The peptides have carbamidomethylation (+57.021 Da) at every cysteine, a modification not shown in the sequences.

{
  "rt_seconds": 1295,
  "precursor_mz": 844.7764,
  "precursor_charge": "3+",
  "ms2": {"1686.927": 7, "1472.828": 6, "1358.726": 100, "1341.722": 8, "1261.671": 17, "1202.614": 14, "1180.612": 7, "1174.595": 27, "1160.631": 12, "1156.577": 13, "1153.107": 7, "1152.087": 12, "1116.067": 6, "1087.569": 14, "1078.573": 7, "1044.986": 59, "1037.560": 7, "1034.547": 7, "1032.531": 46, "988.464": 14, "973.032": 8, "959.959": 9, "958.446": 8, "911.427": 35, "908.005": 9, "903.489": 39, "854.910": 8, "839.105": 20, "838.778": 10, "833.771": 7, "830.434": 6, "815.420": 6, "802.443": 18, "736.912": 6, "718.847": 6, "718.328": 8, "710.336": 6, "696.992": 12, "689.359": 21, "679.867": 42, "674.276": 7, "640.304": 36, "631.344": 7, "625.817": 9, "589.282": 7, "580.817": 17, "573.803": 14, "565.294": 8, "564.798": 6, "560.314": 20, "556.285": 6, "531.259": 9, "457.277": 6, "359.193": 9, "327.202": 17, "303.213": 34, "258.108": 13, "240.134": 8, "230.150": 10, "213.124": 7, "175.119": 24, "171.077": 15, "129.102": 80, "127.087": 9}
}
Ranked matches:
1. KTETQ[Deamidated]EKNTLPTKETIEQEKR, high
Molecular formula: C106H182N30O41
Monoisotopic mass: 2531.3079 Da
Mass error: -0.2 ppm
Cleavages seen: 16 of 20
Taxon: Homo sapiens
Precursor neutral mass: 2531.307 Da
Matched peaks: y(11) 1358.726; y(8) 1032.531; y(11)^2 679.867; y(7) 903.489; y(2) 303.213; b(10) 1174.595; y(1) 175.119; y(5) 689.359; y(4) 560.314; prec-NH3^3 839.105; y(6) 802.443; y(9)^2 580.817; y(10) 1261.671; int PTK 327.202; y(20)^2 1202.614; y(18)^2 1087.569; int EQ 258.108; b(10)-H2O 1156.577; y(19)^2 1152.087; y(9) 1160.631; b(2) 230.150; prec-H2O^3 838.778; b(3) 359.193; b(9)^2 531.259; y(15)^2 908.005; b(6) 718.328; b(5) 589.282; y(18)-H2O^2 1078.573; b(2)-NH3 213.124; y(10)^2 631.344; int KNTL 457.277; b(14)^2 815.420

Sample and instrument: Sample: Homo sapiens. Conditions of this sample: clinical group: histologically normal; time: fetal; material: heart; extract: basic reversed-phase peptide fractionation; method: basic reversed-phase fractionation, LTQ Orbitrap Elite; fraction: 01. Peptides were produced with trypsin as the protease. Spectra were acquired by HCD fragmentation.